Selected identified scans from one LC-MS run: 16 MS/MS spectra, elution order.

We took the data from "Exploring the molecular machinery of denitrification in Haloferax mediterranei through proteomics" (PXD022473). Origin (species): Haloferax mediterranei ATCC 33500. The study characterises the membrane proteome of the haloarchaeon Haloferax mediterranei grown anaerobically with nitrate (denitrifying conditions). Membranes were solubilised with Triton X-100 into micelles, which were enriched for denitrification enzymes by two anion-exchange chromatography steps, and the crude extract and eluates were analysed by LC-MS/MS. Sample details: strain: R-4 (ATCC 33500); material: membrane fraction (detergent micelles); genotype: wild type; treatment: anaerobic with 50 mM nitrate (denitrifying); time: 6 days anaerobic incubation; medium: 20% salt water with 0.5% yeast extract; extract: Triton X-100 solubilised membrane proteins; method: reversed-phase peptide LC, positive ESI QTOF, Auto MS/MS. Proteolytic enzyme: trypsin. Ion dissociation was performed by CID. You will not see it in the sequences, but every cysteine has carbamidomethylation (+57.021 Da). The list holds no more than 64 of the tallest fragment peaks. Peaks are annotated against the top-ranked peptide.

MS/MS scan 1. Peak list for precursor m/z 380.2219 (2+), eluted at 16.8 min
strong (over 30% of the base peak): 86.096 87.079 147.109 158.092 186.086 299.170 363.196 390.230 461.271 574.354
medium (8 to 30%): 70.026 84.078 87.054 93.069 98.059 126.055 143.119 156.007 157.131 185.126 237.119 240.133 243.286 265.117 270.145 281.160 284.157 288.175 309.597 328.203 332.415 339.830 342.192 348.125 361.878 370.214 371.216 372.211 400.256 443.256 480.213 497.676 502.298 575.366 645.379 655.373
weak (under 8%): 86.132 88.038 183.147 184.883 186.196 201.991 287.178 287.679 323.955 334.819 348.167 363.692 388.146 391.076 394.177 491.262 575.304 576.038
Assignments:
L/I immonium	86.096
a1+	87.054
a2+	158.092
int. AL	185.126
b2+	186.086
b3-H2O+	281.160
y6++	287.679
b3+	299.170
b4+	370.214
p-H2O++	371.216
y4+	390.230
y5-H2O+	443.256
y5+	461.271
y6+	574.354
Leading candidate: NALAGSVK
Estimated confidence: 85%
Not ruled out: anything else (confidence 15%)
Precursor neutral mass: 758.429 Da; Stretches of unproven order: N1-A2, G5-K8

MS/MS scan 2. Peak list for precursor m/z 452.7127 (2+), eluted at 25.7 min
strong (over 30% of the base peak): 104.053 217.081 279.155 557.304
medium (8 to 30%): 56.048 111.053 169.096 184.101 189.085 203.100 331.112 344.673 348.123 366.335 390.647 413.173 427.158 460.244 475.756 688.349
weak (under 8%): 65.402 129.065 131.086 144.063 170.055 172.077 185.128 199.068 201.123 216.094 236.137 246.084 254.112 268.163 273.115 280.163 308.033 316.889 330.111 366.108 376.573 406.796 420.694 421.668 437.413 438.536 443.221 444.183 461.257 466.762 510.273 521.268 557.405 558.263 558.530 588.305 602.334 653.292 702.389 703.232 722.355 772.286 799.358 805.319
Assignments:
M immonium	104.053
int. PA	169.096
a2+	189.085
b2-H2O+	199.068
b2+	217.081
int. PAV	268.163
y2-NH3+	273.115
y5++	279.155
b3-H2O+	330.111
y6++	344.673
b3+	348.123
b4-H2O+	427.158
y4-NH3+	443.221
y4+	460.244
y5+	557.304
y6+	688.349
Leading candidate: DTMPAVDR
Estimated confidence: 90%
Not ruled out: none in contention
Source protein: Sulfatase (yidJ, I3R1T9); Precursor neutral mass: 903.411 Da; Stretches of unproven order: D1-T2, A5-R8

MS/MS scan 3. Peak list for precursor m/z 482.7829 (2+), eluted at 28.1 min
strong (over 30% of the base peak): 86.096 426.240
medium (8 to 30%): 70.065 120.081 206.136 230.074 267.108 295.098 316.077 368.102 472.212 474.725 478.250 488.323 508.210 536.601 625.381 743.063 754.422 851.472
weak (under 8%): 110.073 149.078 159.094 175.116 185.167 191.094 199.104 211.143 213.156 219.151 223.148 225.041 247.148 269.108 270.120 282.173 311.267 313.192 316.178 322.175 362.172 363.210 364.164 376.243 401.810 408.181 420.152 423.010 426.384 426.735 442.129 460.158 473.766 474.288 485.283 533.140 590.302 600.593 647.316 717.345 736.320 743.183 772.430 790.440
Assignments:
P immonium	70.065
L/I immonium	86.096
H immonium	110.073
y1+	175.116
b2+	211.143
int. EH	267.108
y5++	313.192
b3-H2O+	322.175
int. PEH	364.164
y7++	426.240
y4+	488.323
y5+	625.381
y6+	754.422
b7-H2O+	772.430
b7+	790.440
y7+	851.472
Leading candidate: IPEHLVTR
Estimated confidence: 99%
Not ruled out: none in contention
Source protein: Sulfatase (yidJ, I3R1T9); Precursor neutral mass: 963.551 Da; Stretches of unproven order: L5-T7

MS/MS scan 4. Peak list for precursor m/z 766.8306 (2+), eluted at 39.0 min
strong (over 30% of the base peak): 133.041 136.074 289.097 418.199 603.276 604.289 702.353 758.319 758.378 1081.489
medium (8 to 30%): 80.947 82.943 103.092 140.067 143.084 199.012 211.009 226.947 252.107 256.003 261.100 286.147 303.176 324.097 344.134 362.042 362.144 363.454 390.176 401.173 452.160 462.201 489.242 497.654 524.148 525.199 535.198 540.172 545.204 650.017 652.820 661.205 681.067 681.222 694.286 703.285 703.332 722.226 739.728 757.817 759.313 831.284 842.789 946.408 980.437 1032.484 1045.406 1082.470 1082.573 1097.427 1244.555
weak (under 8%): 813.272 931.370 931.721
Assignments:
C(cam) immonium	133.041
Y immonium	136.074
a3+	261.100
y2-NH3+	286.147
b3+	289.097
y2+	303.176
y3-NH3+	401.173
y3+	418.199
b4+	452.160
y4+	489.242
b5-H2O+	535.198
int. CYTD	540.172
y5+	603.276
y11-NH3++	694.286
y6+	702.353
p-H2O++	757.817
p-NH3++	758.319
b7-H2O+	813.272
b7+	831.284
y8+	980.437
y9+	1081.489
b10-H2O+	1097.427
y10+	1244.555
Leading candidate: GACYTDYVNADQR
Estimated confidence: 90%
Not ruled out: none in contention
Source protein: Respiratory nitrate reductase subunit alpha (narG, I3R9M9); Precursor neutral mass: 1531.647 Da; Stretches of unproven order: G1-C3, D6-Y7, Q12-R13

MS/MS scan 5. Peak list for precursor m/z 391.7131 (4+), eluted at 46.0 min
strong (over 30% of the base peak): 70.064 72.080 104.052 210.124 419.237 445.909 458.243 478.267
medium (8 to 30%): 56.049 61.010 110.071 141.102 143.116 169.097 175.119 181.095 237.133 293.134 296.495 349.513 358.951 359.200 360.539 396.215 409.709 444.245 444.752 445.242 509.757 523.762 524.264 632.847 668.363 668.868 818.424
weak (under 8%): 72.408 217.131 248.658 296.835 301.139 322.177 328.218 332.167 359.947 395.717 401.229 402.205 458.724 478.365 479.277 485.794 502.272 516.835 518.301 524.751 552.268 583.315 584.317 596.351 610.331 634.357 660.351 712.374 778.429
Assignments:
P immonium	70.064
V immonium	72.080
M immonium	104.052
H immonium	110.071
int. PA-CO	141.102
int. PA	169.097
y1+	175.119
y3++	210.124
int. HV	237.133
b10+++	349.513
y13++++	358.951
y13++++ 13C	359.200
y3-H2O+	401.229
y3+	419.237
y12+++	445.909
y13+++	478.267
y4+	518.301
b10++	523.762
y10++	583.315
y11++	632.847
y12++	668.363
y12++ 13C	668.868
Leading candidate: MPAVARPEGHVPFR
Estimated confidence: 99%
Not ruled out: none in contention
Source protein: Protein translocase subunit SecY (secY, I3R7N6); Precursor neutral mass: 1562.823 Da; Stretches of unproven order: A5-H10, P12-F13

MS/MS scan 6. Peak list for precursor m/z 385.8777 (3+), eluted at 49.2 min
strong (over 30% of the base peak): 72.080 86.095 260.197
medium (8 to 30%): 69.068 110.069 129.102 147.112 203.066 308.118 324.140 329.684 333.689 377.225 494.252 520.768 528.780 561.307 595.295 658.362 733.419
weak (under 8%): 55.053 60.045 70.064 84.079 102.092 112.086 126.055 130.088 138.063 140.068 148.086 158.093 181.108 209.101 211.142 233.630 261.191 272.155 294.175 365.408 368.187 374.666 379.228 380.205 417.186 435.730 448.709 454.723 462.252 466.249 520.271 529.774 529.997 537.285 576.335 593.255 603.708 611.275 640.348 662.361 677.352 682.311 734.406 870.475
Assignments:
S immonium	60.045
V immonium	72.080
L/I immonium	86.095
H immonium	110.069
y1-H2O+	129.102
y1-NH3+	130.088
y1+	147.112
int. HA-CO	181.108
int. SD	203.066
int. HA	209.101
y2+	260.197
p-NH3+++	380.205
y8++	435.730
b8++	448.709
y4+	462.252
b4+	494.252
y9-NH3++	520.271
y9++	528.780
y6+	662.361
y7+	733.419
y8+	870.475
Leading candidate: VWHASLSDIK
Estimated confidence: 99%
Not ruled out: none in contention
Precursor neutral mass: 1154.611 Da; Stretches of unproven order: S5-L6, S7-D8

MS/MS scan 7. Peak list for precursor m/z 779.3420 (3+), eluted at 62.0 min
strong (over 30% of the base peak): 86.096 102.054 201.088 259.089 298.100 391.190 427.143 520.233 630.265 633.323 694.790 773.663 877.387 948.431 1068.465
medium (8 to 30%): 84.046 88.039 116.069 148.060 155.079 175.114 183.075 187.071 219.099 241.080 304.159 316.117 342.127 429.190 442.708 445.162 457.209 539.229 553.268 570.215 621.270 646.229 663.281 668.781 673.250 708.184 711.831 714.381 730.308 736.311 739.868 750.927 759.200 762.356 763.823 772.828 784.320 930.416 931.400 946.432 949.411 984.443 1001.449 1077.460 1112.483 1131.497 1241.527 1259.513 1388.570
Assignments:
L/I immonium	86.096
D immonium	88.039
a1+	102.054
b2-H2O+	183.075
int. AD	187.071
b2+	201.088
int. EE-H2O	241.080
int. EE	259.089
b3-H2O+	298.100
y2+	304.159
b3+	316.117
y3+	391.190
b4-H2O+	427.143
b4+	445.162
y4+	520.233
y9++	539.229
b11-H2O++	621.270
b11++	630.265
y5+	633.323
b12++	694.790
b13++	730.308
y6+	762.356
p-NH3+++	773.663
y7+	877.387
b8+	930.416
y8-NH3+	931.400
y16++	946.432
y8+	948.431
b9-NH3+	984.443
b9+	1001.449
y18++	1068.465
y9+	1077.460
b10-H2O+	1112.483
b11-H2O+	1241.527
b11+	1259.513
b12+	1388.570
Leading candidate: EADEIRSEAEEEADELESER
Estimated confidence: 99%
Not ruled out: none in contention
Source protein: ATP synthase subunit H (atpH, I3R1C5); Precursor neutral mass: 2335.004 Da; Stretches of unproven order: E1-A2, I5-E8, E19-R20

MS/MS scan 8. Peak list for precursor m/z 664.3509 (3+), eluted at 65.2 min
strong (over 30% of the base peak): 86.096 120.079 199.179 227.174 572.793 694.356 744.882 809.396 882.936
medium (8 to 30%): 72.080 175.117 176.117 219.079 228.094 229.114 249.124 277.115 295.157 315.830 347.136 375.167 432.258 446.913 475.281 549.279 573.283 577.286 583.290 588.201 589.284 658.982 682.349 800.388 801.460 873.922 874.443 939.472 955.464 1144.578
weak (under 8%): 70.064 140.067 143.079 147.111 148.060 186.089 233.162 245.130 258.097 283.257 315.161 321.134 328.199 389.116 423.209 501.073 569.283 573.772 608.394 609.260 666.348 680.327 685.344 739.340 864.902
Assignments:
P immonium	70.064
V immonium	72.080
L/I immonium	86.096
F immonium	120.079
y1+	175.117
a2+	199.179
b2+	227.174
int. FE-CO	249.124
int. FE	277.115
y3-NH3+	423.209
y4+	569.283
y9++	572.793
y5+	682.349
y12-H2O++	685.344
y12++	694.356
y13++	744.882
y14-H2O++	800.388
y14++	809.396
y15-H2O++	873.922
y15++	882.936
y16++	939.472
y9+	1144.578
Leading candidate: LLFETGSVPEHVIEQHR
Estimated confidence: 99%
Not ruled out: none in contention
Source protein: Elongation factor 1-alpha (tef1A, I3R1H3); Precursor neutral mass: 1990.031 Da; Stretches of unproven order: G6-V8, P9-V12, E14-H16

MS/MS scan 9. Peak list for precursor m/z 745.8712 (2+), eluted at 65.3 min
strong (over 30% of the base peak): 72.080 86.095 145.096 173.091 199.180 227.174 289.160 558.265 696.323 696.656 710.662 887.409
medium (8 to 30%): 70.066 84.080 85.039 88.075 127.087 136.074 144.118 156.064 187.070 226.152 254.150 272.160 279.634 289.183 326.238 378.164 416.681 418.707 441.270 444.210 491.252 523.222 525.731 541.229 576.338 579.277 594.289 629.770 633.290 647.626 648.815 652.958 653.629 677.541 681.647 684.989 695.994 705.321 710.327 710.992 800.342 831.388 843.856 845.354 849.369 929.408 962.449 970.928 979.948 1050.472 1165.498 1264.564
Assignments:
P immonium	70.066
V immonium	72.080
L/I immonium	86.095
Y immonium	136.074
a2+	199.180
b2+	227.174
b3+	326.238
int. VDY	378.164
b4+	441.270
y7++	444.210
int. LVDY	491.252
y7+	887.409
y8+	1050.472
y9+	1165.498
y10+	1264.564
Leading candidate: ILVDYPELDEER
Estimated confidence: 90%
Not ruled out: none in contention
Source protein: ATPase AAA (moxR4, I3R418); Precursor neutral mass: 1489.728 Da; Stretches of unproven order: P6-R12

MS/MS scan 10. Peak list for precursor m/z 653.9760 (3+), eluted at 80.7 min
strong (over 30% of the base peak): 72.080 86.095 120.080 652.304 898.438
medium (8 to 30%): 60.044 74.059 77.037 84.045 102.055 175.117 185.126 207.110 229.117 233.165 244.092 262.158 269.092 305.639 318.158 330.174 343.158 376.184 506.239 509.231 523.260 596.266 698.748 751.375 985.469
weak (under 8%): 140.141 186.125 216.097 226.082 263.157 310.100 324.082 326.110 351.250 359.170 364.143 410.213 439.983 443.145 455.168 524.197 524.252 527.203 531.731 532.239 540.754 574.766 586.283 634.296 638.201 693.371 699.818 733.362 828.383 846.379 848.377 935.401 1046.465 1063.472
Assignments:
S immonium	60.044
V immonium	72.080
E-H2O immonium	84.045
L/I immonium	86.095
E immonium	102.055
F immonium	120.080
y1+	175.117
int. EN-CO	216.097
int. EN-H2O	226.082
int. VE	229.117
a2+	233.165
int. EN	244.092
int. ENV	343.158
y6++	376.184
y4-NH3+	506.239
y4+	523.260
b5-NH3+	586.283
y5-H2O+	634.296
y5+	652.304
y6-H2O+	733.362
y6+	751.375
b7-H2O+	828.383
b7+	846.379
y7+	898.438
y8+	985.469
Leading candidate: LFENVENESFVENFSR
Estimated confidence: 90%
Not ruled out: none in contention
Source protein: Poly(3-hydroxyalkanoate) polymerase subunit PhaC (phaC, I3R9Z4); Precursor neutral mass: 1958.906 Da; Stretches of unproven order: L1-N7, N13-S15

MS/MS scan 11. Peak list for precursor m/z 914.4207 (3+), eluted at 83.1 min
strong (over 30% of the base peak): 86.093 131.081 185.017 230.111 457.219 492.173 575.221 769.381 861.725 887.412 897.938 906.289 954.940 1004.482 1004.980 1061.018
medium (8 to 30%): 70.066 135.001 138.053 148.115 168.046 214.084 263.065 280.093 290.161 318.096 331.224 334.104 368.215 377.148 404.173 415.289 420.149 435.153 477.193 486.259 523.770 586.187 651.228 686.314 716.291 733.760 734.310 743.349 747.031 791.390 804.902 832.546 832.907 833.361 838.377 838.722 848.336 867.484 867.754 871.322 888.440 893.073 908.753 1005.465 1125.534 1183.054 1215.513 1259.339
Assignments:
a2+	131.081
b3+	230.111
int. AM(+15.99)D	334.104
b4+	377.148
b5+	492.173
y9++	523.770
b7-H2O+	716.291
b7+	734.310
y15++	832.907
b8+	833.361
y23+++	861.725
p-NH3+++	908.753
y17++	954.940
y18++	1004.482
y18++ 13C	1004.980
y19++	1061.018
y20++	1125.534
y21++	1183.054
Leading candidate: SAAM(+15.99)DELVDEGAFDEVLSDKDAIER
Estimated confidence: 90%
Not ruled out: none in contention
Source protein: Phage-shock protein (pspA, I3R7X6); Precursor neutral mass: 2740.240 Da; Stretches of unproven order: S1-A2, D9-E10, G11-V16, L17-R25

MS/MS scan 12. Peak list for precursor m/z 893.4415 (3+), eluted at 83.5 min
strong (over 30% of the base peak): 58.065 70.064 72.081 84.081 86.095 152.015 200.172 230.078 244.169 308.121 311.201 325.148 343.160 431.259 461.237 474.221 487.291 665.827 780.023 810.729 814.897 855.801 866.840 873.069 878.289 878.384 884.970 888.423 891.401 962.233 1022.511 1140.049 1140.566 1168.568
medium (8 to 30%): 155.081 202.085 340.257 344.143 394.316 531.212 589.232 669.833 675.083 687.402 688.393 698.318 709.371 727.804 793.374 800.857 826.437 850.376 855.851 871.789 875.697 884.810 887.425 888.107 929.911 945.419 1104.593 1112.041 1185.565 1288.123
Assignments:
P immonium	70.064
V immonium	72.081
K-NH3 immonium	84.081
L/I immonium	86.095
a2+	202.085
b2+	230.078
y2+	244.169
b3-H2O+	325.148
b3+	343.160
y5+	487.291
b12++	665.827
y7+	687.402
p-H2O+++	887.425
y10+	1022.511
y20++	1140.049
y21++	1168.568
y11+	1185.565
Leading candidate: NDLGGCYIRPIAYYGYDSLGVSPK
Estimated confidence: 90%
Not ruled out: none in contention
Source protein: Branched-chain-amino-acid aminotransferase (ilvE2, I3R1E3); Precursor neutral mass: 2677.303 Da; Stretches of unproven order: N1-D2, G5-A12, G15-D17, S18-L19, G20-S22, P23-K24

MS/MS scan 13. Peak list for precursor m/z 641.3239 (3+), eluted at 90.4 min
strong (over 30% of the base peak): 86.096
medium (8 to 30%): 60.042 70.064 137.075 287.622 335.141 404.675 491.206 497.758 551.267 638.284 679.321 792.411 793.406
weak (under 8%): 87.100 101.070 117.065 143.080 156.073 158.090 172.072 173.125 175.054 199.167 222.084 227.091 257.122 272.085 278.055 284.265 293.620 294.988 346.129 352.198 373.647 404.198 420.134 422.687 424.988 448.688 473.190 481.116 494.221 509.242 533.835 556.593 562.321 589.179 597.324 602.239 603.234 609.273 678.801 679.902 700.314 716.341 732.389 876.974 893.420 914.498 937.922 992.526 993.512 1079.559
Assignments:
L/I immonium	86.096
L/I immonium 13C	87.100
Q immonium	101.070
int. QMC	420.134
y4+	551.267
b5+	602.239
y5+	679.321
y6+	792.411
y8+	992.526
y9+	1079.559
Leading candidate: TDEQQQLSSLLQMCLK
Estimated confidence: 90%
Not ruled out: none in contention
Source protein: DUF4352 domain-containing protein (HFX_0588, I3R253); Precursor neutral mass: 1920.950 Da; Stretches of unproven order: T1-Q5, Q6-L7, S9-L10, M13-K16

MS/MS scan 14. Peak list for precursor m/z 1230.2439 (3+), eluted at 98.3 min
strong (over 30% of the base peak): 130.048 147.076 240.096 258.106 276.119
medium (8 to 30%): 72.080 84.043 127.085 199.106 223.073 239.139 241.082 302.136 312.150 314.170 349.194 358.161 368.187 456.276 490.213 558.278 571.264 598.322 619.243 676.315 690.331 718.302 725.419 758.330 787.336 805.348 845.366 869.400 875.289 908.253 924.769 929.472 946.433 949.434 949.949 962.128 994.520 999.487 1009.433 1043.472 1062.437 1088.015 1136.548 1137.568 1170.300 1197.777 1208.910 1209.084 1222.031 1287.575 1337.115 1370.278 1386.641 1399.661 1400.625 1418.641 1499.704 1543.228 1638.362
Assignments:
V immonium	72.080
y1-NH3+	130.048
y1+	147.076
int. PT	199.106
y2-H2O+	258.106
y2+	276.119
int. VSD	302.136
int. DVV	314.170
y3-NH3+	358.161
y4+	490.213
y5-H2O+	571.264
b6+	619.243
y6+	676.315
b7+	718.302
y7-H2O+	787.336
y7+	805.348
b9+	946.433
y9-H2O+	999.487
y20++	1088.015
y21++	1136.548
b14-H2O+	1399.661
Leading candidate: VTDGMDVVEDIGSVPTDSNDKPVSDVVLESVDVEQ
Estimated confidence: 90%
Not ruled out: none in contention
Source protein: peptidylprolyl isomerase (ppiB, I3R6V1); Precursor neutral mass: 3687.710 Da; Stretches of unproven order: V1-D6, V8-E9, D10-V14, T16-L28, S30-V31, D32-V33

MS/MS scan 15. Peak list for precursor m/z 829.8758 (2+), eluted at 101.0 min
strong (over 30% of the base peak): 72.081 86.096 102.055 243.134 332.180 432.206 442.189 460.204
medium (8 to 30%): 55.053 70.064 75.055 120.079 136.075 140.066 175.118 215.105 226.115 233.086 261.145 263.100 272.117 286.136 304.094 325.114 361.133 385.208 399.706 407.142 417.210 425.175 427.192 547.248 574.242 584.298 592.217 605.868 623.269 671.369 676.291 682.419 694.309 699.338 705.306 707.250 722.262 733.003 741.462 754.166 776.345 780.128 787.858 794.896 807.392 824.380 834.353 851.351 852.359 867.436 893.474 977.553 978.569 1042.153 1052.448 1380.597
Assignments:
V immonium	72.081
L/I immonium	86.096
E immonium	102.055
F immonium	120.079
Y immonium	136.075
y2-H2O+	243.134
y2+	261.145
y3+	332.180
b4+	361.133
b5-H2O+	442.189
b5+	460.204
b6+	623.269
b7-H2O+	676.291
b7+	694.309
y6-H2O+	705.306
b8+	807.392
y7-H2O+	834.353
y7+	852.359
b13-H2O+	1380.597
Leading candidate: GSDTVYALEDFEAEL
Estimated confidence: 99%
Not ruled out: none in contention
Source protein: Small ribosomal subunit protein uS2 (rps2P, I3R899); Precursor neutral mass: 1657.737 Da; Stretches of unproven order: G1-T4, E9-E12, E14-L15

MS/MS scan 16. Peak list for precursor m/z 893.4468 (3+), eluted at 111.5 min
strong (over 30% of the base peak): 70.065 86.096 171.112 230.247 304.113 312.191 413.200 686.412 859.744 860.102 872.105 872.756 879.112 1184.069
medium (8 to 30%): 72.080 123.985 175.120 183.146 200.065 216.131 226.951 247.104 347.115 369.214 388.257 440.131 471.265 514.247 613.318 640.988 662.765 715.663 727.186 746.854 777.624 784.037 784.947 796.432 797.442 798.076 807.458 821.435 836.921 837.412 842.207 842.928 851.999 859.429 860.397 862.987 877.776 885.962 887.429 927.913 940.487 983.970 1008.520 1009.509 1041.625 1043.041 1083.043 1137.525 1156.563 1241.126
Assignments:
P immonium	70.065
V immonium	72.080
L/I immonium	86.096
a2+	171.112
y1+	175.120
b3+	312.191
int. PLSD	413.200
y4+	471.265
b5+	514.247
b6+	613.318
y13++	746.854
y7+	796.432
b8-H2O+	807.458
p-CH4SO+++	872.105
p-H2O+++	887.429
b9+	940.487
y17++	983.970
y9+	1008.520
y19++	1083.043
y21++	1184.069
Leading candidate: TPLSDVVLDM(+15.99)VAEHFPDPLDAQPR
Estimated confidence: 90%
Not ruled out: none in contention
Source protein: Elongation factor 2 (tef2, I3R1H0); Precursor neutral mass: 2677.319 Da; Stretches of unproven order: T1-L3, S4-D5, L8-D9, M10-V11, A12-F15, P16-D17, P18-D20, A21-P23